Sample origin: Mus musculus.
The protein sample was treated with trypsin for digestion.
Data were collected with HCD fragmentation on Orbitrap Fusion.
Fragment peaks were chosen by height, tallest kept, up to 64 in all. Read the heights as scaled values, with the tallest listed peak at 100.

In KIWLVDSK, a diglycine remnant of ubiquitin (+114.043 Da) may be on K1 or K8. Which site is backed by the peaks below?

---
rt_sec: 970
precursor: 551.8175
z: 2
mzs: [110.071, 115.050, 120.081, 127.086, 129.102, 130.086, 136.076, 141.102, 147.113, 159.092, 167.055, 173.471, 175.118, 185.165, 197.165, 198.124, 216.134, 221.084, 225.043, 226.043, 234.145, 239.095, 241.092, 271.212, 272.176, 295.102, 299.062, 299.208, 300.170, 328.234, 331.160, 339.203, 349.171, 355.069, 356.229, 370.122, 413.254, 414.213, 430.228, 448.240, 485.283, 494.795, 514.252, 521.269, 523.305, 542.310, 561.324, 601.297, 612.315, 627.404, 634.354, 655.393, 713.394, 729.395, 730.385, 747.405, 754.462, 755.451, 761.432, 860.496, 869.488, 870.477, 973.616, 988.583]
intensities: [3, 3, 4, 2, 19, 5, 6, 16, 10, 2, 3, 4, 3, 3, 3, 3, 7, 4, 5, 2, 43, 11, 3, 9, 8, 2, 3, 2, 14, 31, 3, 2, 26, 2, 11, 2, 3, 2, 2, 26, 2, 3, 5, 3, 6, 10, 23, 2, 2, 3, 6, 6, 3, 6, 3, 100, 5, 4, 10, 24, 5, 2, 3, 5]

A fit to y2 at 234.145, y3 at 349.171 and y6 at 747.405 is obtained with K1 and not with K8. K1 carries the modification: K[+114.0429]IWLVDSK.

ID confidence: very high, 99%
Assigned peaks:
- 129.102: y1-H2O
- 130.086: y1-NH3
- 147.113: y1
- 159.092: imm(W)
- 216.134: y2-H2O
- 234.145: y2
- 272.176: int(IW-CO)
- 300.170: int(IW)
- 328.234: a2
- 331.160: y3-H2O
- 339.203: b2-NH3
- 349.171: y3
- 356.229: b2
- 413.254: int(IWL)
- 430.228: y4-H2O
- 448.240: y4
- 542.310: b3
- 561.324: y5
- 655.393: b4
- 729.395: y6-H2O
- 747.405: y6
- 754.462: b5
- 869.488: b6